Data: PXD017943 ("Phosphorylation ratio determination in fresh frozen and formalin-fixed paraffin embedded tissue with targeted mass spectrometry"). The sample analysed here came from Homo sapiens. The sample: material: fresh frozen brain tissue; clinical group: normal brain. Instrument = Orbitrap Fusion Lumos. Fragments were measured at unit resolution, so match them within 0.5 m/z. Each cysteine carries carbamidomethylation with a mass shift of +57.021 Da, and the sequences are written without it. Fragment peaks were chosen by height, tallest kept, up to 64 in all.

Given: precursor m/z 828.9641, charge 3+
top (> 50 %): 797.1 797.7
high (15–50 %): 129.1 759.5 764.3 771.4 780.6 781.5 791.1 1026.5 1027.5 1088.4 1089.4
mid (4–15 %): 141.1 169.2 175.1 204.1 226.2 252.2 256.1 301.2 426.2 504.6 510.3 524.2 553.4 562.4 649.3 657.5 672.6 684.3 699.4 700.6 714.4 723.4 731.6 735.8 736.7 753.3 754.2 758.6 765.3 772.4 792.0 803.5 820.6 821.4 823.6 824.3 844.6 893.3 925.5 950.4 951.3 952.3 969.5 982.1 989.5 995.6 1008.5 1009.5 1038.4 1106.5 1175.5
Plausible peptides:
#1 DGDHVCSPTGPASSS[Phospho]GEDDDEDR: 70%
#2 DGDHVCSPTGPASS[Phospho]SGEDDDEDR: 25%
The peaks do not settle the modification site.
Protein: Phospholipase DDHD1 (DDHD1, Q8NEL9)
Location: 211-233
Precursor neutral mass: 2483.870 Da
Marked peaks for the first candidate:
m/z 175.1: y1
m/z 524.2: b5
m/z 553.4: b11-H2O++
m/z 562.4: b11++
m/z 649.3: y5
m/z 684.3: b6
m/z 753.3: b7-H2O
m/z 764.3: y6
m/z 765.3: y6 isotope
m/z 771.4: b7
m/z 772.4: b7 isotope
m/z 893.3: y7
m/z 950.4: y8
m/z 969.5: b9
m/z 1008.5: b10-H2O
m/z 1026.5: b10
m/z 1106.5: y10-H3PO4